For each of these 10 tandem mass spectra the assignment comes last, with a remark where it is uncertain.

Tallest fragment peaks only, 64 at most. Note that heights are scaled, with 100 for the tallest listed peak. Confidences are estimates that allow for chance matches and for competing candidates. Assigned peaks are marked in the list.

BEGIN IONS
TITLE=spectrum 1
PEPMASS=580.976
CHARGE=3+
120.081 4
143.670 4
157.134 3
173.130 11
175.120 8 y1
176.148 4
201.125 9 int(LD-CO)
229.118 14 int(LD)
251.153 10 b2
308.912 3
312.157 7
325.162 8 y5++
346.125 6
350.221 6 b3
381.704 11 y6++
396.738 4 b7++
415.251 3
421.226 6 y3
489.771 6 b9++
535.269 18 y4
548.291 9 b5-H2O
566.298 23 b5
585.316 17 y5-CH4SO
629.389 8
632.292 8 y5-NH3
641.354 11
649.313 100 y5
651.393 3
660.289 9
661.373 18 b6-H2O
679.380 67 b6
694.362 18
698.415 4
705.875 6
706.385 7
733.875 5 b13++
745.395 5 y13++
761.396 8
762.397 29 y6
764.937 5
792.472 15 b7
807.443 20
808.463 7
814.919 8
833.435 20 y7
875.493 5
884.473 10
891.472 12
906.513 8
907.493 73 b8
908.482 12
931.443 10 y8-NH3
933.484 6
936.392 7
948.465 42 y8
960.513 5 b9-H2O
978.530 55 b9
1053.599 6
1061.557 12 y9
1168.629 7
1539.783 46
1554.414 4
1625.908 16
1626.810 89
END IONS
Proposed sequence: LHVDTLLDALNNM(ox)VR picked at isotope +1 [secure]
Modified residues: oxidation on M13
Theoretical neutral mass: 1738.9036 Da

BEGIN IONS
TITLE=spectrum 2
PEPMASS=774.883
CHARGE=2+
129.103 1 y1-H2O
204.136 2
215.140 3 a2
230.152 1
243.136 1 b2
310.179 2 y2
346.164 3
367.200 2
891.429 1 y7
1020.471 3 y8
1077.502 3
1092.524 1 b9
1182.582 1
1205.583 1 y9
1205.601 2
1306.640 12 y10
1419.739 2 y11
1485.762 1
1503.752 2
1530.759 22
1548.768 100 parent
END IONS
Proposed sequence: EITK(cam)EEYAAFYK [uncertain]; or EITKE(cam)EYAAFYK [outside chance]

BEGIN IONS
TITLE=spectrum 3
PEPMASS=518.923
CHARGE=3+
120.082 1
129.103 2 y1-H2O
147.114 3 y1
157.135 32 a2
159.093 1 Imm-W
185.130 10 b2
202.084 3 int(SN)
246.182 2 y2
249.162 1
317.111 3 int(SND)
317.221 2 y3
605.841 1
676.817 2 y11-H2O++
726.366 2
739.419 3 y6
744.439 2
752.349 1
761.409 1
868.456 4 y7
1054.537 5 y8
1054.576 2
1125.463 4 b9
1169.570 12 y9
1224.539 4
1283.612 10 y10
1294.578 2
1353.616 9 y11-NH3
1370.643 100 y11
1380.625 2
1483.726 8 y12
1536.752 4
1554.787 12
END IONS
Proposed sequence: AISNDWEDH(cam)LAVK [uncertain]; or AISNDWED(cam)HLAVK [outside chance]

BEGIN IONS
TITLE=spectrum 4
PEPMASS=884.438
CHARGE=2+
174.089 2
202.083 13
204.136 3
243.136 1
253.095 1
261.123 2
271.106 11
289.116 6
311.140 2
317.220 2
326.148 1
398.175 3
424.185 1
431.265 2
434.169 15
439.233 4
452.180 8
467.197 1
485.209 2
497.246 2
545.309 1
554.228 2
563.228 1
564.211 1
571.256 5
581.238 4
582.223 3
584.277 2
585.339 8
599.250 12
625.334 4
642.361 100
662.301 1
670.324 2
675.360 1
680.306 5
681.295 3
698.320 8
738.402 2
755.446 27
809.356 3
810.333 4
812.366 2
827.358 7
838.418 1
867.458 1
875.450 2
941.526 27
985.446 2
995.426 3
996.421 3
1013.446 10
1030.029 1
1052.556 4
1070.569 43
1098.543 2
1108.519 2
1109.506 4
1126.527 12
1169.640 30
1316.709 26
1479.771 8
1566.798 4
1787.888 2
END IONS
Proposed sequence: unknown

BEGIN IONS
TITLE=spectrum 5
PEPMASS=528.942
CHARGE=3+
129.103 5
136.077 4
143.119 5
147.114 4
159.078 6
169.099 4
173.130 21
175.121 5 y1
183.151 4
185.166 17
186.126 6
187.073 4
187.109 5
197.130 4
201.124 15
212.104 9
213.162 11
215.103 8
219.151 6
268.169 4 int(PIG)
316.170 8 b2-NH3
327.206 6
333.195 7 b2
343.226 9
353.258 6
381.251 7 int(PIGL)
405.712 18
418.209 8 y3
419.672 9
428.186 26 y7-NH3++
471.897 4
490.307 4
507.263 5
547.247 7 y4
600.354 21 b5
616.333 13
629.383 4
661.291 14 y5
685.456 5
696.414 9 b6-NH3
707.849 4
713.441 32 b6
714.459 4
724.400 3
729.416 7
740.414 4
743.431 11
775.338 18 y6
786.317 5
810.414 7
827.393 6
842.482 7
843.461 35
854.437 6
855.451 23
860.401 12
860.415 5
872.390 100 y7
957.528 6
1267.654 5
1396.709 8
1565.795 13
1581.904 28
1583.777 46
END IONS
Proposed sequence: FK(cam)PIGLPNNEENR [uncertain]; or (cam)-FKPIGLPNNEENR [outside chance]

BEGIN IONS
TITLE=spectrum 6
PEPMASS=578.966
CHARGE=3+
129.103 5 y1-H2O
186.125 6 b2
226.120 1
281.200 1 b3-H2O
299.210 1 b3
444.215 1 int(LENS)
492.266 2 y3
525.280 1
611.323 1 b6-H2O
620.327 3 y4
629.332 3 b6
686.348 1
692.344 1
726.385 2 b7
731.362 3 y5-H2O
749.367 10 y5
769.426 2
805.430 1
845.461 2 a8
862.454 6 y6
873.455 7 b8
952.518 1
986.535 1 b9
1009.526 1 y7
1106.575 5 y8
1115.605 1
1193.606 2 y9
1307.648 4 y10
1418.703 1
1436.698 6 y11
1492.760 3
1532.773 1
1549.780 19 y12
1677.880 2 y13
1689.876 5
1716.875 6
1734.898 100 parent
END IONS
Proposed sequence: GKLENSPFIEQC(cam)K(cam)K [favoured]

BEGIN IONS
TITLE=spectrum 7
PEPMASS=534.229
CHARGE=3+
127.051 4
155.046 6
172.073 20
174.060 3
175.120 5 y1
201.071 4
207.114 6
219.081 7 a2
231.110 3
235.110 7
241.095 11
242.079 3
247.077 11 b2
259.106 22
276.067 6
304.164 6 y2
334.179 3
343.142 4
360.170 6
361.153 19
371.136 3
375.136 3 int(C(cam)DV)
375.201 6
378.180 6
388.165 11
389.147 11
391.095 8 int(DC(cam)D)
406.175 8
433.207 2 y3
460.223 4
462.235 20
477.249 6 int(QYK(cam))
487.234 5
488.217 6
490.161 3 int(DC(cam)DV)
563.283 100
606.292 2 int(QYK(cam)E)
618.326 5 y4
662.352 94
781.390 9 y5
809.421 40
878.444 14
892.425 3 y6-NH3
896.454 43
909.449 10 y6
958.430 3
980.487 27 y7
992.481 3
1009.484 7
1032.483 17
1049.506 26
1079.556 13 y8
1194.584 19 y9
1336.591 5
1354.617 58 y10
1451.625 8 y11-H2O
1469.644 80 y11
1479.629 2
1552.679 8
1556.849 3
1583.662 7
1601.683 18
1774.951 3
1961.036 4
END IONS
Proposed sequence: MDC(cam)DVAQYK(cam)EER [favoured]

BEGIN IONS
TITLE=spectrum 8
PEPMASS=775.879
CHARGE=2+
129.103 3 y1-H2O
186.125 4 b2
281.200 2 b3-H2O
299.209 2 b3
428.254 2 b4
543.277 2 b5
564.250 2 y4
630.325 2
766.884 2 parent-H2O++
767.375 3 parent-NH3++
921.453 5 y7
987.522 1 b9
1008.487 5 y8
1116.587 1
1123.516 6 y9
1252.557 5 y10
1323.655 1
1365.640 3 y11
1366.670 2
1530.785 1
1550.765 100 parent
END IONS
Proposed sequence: GKLEN(deam)SPFIEQC(cam)K [secure]
Modified residues: deamidation on N5 and carbamidomethylation on C12
Theoretical neutral mass: 1549.7446 Da

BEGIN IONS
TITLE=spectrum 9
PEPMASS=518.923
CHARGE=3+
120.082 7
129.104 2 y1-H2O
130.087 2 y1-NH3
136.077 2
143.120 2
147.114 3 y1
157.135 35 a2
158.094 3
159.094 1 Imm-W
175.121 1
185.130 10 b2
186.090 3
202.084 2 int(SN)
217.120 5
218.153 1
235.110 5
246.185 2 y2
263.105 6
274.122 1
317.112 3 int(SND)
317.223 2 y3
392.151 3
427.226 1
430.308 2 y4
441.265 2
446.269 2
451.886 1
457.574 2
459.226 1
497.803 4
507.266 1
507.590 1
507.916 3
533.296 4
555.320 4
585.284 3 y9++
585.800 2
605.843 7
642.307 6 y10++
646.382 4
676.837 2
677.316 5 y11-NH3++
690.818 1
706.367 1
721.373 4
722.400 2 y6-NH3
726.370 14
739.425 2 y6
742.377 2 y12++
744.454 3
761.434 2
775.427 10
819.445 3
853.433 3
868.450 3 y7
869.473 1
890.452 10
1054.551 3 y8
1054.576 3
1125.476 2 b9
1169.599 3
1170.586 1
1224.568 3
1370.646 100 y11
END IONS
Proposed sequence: AISNDWEDH(cam)LAVK [uncertain]; or AISNDWED(cam)HLAVK [outside chance]

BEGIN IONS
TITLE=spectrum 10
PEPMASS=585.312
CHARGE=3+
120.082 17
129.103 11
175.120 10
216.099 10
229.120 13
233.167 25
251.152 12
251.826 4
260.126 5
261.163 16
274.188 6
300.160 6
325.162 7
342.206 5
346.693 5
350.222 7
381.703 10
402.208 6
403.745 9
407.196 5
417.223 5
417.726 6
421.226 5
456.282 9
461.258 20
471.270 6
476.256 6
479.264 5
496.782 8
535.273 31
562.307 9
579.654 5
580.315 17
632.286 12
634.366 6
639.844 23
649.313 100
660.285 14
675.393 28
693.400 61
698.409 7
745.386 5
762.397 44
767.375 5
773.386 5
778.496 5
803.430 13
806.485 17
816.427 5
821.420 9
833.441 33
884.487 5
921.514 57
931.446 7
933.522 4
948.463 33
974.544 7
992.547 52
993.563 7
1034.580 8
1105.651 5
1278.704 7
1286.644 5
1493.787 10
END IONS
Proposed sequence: none found

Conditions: Sampled organism(s): Diplonema papillatum. Cleavage enzyme: trypsin. For these measurements the instrument was LTQ Orbitrap Elite. The software merged each recognised isotope cluster into one peak at charge 1.